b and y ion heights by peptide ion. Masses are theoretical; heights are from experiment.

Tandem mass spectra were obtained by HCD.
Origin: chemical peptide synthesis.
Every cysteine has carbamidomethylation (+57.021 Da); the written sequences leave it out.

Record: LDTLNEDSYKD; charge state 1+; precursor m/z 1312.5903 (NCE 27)
262.140	24	y(2)
330.166	17	b(3)
512.235	47	y(4)
557.293	11	b(5)
627.262	57	y(5)
686.336	22	b(6)
756.305	35	y(6)
801.362	37	b(7)
870.348	78	y(7)
888.395	24	b(8)
983.432	14	y(8)
1051.458	30	b(9)
1084.479	100	y(9)
1179.553	23	b(10)

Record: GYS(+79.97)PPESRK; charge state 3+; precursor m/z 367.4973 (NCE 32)
147.113	5	y(1)
195.627	3	y(3)^2
221.092	7	b(2)
303.214	3	y(2)
308.674	27	y(5)^2
357.201	34	y(6)^2
388.090	3	b(3)
390.246	24	y(3)
519.289	29	y(4)
616.341	100	y(5)
713.394	4	y(6)

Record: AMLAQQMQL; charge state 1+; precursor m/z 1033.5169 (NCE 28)
203.085	35	b(2)
260.160	28	y(2)
316.169	63	b(3)
387.206	60	b(4)
391.201	16	y(3)
515.265	67	b(5)
519.260	33	y(4)
643.323	100	b(6)
647.318	18	y(5)
774.364	83	b(7)
902.422	21	b(8)

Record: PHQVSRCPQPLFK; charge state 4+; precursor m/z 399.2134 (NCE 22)
147.113	5	y(1)
231.627	2	b(4)^2
235.119	15	b(2)
252.663	19	y(4)^2
275.143	3	b(5)^2
289.141	5	b(7)^3
294.181	24	y(2)
321.492	3	b(8)^3
353.193	2	b(6)^2
363.178	7	b(3)
364.179	26	b(9)^3
407.265	9	y(3)
433.208	34	b(7)^2
462.246	2	b(4)
481.735	14	b(8)^2
504.318	100	y(4)
523.284	2	y(8)^2
545.764	23	b(9)^2
566.800	8	y(9)^2

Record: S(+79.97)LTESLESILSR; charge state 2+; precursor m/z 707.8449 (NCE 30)
175.119	9	y(1)
262.151	23	y(2)
281.090	15	b(2)
375.235	28	y(3)
382.137	14	b(3)
488.319	10	y(4)
511.180	3	b(4)
575.351	42	y(5)
704.394	54	y(6)
817.478	41	y(7)
904.510	100	y(8)
1033.552	51	y(9)
1134.600	27	y(10)

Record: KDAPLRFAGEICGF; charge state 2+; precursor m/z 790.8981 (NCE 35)
166.086	49	y(1)
223.108	35	y(2)
244.129	27	b(2)
315.166	22	b(3)
383.138	90	y(3)
450.259	2	b(8)^2
478.769	6	b(9)^2
496.222	4	y(4)
525.303	2	b(5)
543.291	62	b(10)^2
599.833	25	b(11)^2
679.848	16	b(12)^2
681.404	9	b(6)
708.359	8	b(13)^2
828.473	5	b(7)
899.510	12	b(8)
956.531	15	b(9)
1056.493	5	y(9)
1085.574	100	b(10)
1169.577	3	y(10)
1198.658	32	b(11)
1266.630	27	y(11)
1337.667	17	y(12)
1452.694	9	y(13)

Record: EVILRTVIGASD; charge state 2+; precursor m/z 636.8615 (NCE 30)
134.045	24	y(1)
221.077	100	y(2)
292.114	5	y(3)
342.202	9	b(3)
349.135	11	y(4)
406.255	7	b(7)^2
462.219	12	y(5)
491.308	6	b(9)^2
611.388	10	b(5)
712.435	7	b(6)
811.504	36	b(7)
818.437	6	y(8)
924.588	66	b(8)
931.521	16	y(9)
981.609	31	b(9)
1052.646	63	b(10)

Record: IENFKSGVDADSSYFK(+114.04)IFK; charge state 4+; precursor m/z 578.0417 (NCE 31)
147.113	56	y(1)
243.134	67	b(2)
294.181	53	y(2)
357.177	15	b(3)
398.739	17	y(5)^2
407.265	39	y(3)
480.271	18	y(6)^2
495.748	7	b(9)^2
504.245	7	b(4)
523.787	6	y(7)^2
531.267	4	b(10)^2
567.303	12	y(8)^2
588.780	22	b(11)^2
624.817	3	y(9)^2
632.296	11	b(12)^2
649.403	68	y(4)
689.678	7	y(17)^3
717.849	7	y(11)^2
719.372	7	b(6)
732.692	11	y(18)^3
776.394	5	b(7)
796.472	100	y(5)
830.878	5	b(15)^2
839.410	6	y(14)^2
875.462	10	b(8)
903.457	5	y(15)^2
959.535	39	y(6)
990.489	7	b(9)
1046.567	21	y(7)
1133.599	13	y(8)
1176.553	6	b(11)
1248.626	6	y(9)

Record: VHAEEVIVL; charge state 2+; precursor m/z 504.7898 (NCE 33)
132.102	18	y(1)
231.170	25	y(2)
237.135	12	b(2)
308.172	9	b(3)
437.214	7	b(4)
566.257	42	b(5)
665.325	100	b(6)
778.409	40	b(7)
877.478	3	b(8)

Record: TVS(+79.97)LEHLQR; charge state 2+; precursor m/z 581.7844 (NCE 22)
175.119	19	y(1)
201.123	22	b(2)
277.164	6	y(4)^2
303.178	18	y(2)
368.122	9	b(3)
398.227	5	y(6)^2
416.262	15	y(3)
481.726	100	y(7)^2
531.261	7	y(8)^2
553.320	34	y(4)
610.248	11	b(5)
682.363	25	y(5)
747.307	5	b(6)
795.447	14	y(6)
962.445	32	y(7)
988.450	9	b(8)